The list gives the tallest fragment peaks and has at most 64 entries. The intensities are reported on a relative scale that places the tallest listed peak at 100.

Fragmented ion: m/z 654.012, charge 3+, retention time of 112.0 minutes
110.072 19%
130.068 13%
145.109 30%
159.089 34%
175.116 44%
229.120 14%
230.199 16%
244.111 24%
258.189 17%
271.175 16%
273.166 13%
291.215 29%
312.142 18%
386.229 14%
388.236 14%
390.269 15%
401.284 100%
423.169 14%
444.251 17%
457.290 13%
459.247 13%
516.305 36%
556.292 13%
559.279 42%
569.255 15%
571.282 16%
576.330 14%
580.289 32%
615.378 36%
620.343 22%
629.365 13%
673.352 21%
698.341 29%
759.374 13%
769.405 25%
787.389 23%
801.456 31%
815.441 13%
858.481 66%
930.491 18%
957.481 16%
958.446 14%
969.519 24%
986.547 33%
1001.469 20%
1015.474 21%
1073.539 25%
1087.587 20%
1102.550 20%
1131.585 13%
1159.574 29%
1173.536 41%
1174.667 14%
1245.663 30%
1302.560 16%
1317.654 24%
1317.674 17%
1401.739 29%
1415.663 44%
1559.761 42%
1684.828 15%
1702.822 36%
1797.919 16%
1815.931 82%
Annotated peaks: {"tag ion": 145.109, "immonium W": 159.089, "y1+": 175.116, "a1+": 230.199, "b1+": 258.189, "y2-NH3+": 271.175, "y3+": 401.284, "b3+": 444.251, "y4+": 516.305, "b4+": 559.279, "b10-H2O++": 571.282, "b10++": 580.289, "y5+": 615.378, "b5-NH3+": 698.341, "b6-NH3+": 769.405, "y14++": 787.389, "y6+": 801.456, "y7+": 858.481, "b8-NH3+": 957.481, "y8-NH3+": 969.519, "y8+": 986.547, "y9+": 1087.587, "b9+": 1102.550, "a10+": 1131.585, "b10+": 1159.574, "y11+": 1245.663, "y12+": 1401.739, "b13+": 1559.761, "y15-H2O+": 1684.828, "y15+": 1702.822}
Possible identities: {"[iTRAQ4plex]-LEGDRASTQGWVDLLR": "99%"}
Molecular formula: C82[13C]3H138N25[15N]O27
Bonds covered: 13 of 15
Protein match: Ribulose bisphosphate carboxylase large chain 1 (cbbL1, B7JB30)
Protein positions: 328-343
Order taken from the database: A6-S7

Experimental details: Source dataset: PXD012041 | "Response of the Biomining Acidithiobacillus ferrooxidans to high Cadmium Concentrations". Source species: Acidithiobacillus ferrooxidans ATCC 53993. The sample: strain: ATCC 53993; material: cells; itraq mix: control (114), adapted to 100 mM CdSO4 (115), 60 min shock in 75 mM CdSO4 (116). Digested with trypsin. Which instrument? TripleTOF 5600.